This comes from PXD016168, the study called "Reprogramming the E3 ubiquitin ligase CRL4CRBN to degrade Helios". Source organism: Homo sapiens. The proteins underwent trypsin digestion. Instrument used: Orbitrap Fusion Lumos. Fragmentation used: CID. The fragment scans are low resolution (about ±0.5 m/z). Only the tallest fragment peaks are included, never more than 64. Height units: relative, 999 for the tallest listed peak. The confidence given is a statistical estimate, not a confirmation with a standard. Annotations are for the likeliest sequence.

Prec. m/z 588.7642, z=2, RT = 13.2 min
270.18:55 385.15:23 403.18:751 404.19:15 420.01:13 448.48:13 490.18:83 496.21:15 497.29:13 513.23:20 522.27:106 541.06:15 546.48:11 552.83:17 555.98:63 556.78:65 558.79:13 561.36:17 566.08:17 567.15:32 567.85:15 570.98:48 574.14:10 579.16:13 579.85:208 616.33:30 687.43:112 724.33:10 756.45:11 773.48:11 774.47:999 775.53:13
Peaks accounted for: y(4)-H2O = 385.15, y(4) = 403.18, y(4) isotope = 404.19, y(5) = 490.18, parent-H2O 2+ = 579.85, b(4) = 616.33, b(5) = 687.43, b(6) = 774.47, b(6) isotope = 775.53
Best hit: [+229.1629]-EAGEASPGDD
Assignment confidence: medium, 70%